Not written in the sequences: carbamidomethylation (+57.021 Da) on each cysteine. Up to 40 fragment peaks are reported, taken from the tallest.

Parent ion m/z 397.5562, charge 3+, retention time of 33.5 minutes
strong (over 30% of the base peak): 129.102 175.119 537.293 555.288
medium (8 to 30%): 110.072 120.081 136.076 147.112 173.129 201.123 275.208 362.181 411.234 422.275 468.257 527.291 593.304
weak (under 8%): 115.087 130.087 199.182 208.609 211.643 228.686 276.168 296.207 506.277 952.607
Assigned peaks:
* 147.112 = y1 +K
* 275.208 = y2 +K
* 422.275 = y3 +F
* 211.643 = y3^2
* 537.293 = y4 +D
* 296.207 = b2 +(+26.02)-RL
* 411.234 = b3 +D
* 468.257 = b4 +G
* 555.288 = b5 +S
* 129.102 = y1-H2O
* 130.087 = y1-NH3
* 527.291 = a5
* 276.168 = FK internal
* 120.081 = Imm-F
Candidate: (+26.02)-RLDGSVDFKK
Confidence: 0.85
Competing matches: none
Modified residues: an acetaldehyde adduct on the N-terminus
Monoisotopic mass: 1189.6455 Da
Precursor mass error: +1.0 ppm
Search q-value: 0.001
From protein: Fibrinogen gamma chain (FGG, P02679)
Position in protein: 223-232
Taxon: Homo sapiens
Order not shown by the fragments: R1-L2

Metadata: This one is from Homo sapiens. Sample conditions: run type: fraction series; material: kidney cortex biopsy, pooled; fraction: gel slice 14. Protease used: trypsin. The peptides were measured on Q Exactive HF.